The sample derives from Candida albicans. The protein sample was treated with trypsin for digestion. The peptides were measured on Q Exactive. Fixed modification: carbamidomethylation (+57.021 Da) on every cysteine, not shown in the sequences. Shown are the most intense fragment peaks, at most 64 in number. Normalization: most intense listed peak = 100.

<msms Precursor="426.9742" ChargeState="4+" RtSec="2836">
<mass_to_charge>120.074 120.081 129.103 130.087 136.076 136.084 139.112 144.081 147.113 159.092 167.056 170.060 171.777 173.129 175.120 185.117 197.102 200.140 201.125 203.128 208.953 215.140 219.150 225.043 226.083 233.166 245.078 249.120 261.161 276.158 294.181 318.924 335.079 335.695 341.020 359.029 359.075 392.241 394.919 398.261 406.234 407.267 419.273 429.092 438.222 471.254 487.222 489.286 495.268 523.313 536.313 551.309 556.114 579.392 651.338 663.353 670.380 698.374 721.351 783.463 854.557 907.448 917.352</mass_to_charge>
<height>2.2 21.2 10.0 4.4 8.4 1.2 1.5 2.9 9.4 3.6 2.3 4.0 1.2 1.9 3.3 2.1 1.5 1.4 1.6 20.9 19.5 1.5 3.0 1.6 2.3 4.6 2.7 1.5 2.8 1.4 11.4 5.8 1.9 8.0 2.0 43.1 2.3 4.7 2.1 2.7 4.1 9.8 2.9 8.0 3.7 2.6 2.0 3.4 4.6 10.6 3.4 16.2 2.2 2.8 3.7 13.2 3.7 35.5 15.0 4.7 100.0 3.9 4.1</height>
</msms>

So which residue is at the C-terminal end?
Lysine (K).

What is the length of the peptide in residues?
14 residues long.

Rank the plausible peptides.
GRHSLFIENDELFK (confidence 0.99)

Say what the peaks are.
120.081 -> imm(F), 129.103 -> y1-H2O, 130.087 -> y1-NH3, 147.113 -> y1, 197.102 -> b2-NH3, 276.158 -> b5++, 294.181 -> y2, 406.234 -> b7++, 407.267 -> y3, 438.222 -> b4, 523.313 -> a5, 536.313 -> y4, 551.309 -> b5, 651.338 -> y5, 670.380 -> a6, 698.374 -> b6

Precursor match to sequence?
theoretical_mz=426.9731; error=+2.7 ppm.

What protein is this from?
Acylglycerol lipase (CAALFM_C109980CA, A0A1D8PEQ8), residues 278 to 291.